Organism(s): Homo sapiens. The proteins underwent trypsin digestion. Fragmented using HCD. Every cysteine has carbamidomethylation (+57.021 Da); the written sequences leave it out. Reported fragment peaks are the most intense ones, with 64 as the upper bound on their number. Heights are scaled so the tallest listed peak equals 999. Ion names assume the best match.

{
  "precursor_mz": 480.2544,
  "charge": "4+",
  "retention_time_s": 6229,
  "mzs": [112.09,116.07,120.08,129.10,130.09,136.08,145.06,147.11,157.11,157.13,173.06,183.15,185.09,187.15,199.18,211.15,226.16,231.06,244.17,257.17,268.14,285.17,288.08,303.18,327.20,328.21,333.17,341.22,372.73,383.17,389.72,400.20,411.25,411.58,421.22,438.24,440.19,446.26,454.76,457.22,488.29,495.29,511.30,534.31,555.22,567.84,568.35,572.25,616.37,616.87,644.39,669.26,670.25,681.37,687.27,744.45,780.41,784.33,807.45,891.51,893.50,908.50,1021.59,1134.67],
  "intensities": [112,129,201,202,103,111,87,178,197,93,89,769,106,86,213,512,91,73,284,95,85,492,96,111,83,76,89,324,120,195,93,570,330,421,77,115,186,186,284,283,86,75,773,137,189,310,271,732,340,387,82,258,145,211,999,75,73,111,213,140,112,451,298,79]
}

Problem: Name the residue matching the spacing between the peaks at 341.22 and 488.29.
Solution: Gap 147.07: phenylalanine (F), residue mass 147.07.

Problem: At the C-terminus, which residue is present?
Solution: Lysine, symbol K.

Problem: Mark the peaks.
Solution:
112.09,imm. R-NH3
120.08,imm. F
129.10,y1-H2O
130.09,y1-NH3
136.08,imm. Y
145.06,internal N[Deamidated]G-CO
147.11,y1
173.06,internal N[Deamidated]G
183.15,internal PL-CO
211.15,internal PL
226.16,y2-H2O
231.06,internal DD
244.17,y2
257.17,a2
268.14,b2-NH3
285.17,b2
288.08,internal N[Deamidated]GD
341.22,y3
383.17,b3-NH3
400.20,b3
411.25,y10³⁺
411.58,y10³⁺ iso1
440.19,b4-NH3
454.76,y7²⁺
457.22,b4
488.29,y4
511.30,y8²⁺
534.31,internal LTYR
555.22,b5-NH3
567.84,y9²⁺
572.25,b5
616.37,y10²⁺
616.87,y10²⁺ iso1
644.39,y5
669.26,b6-H2O
670.25,b6-NH3
687.27,b6
744.45,internal PLLTYR
784.33,b7
807.45,y6
908.50,y7
1021.59,y8
1134.67,y9

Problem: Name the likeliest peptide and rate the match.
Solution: RQN[Deamidated]GDDPLLTYRFPPK
Chance of being right: 98%
Other candidates: nothing close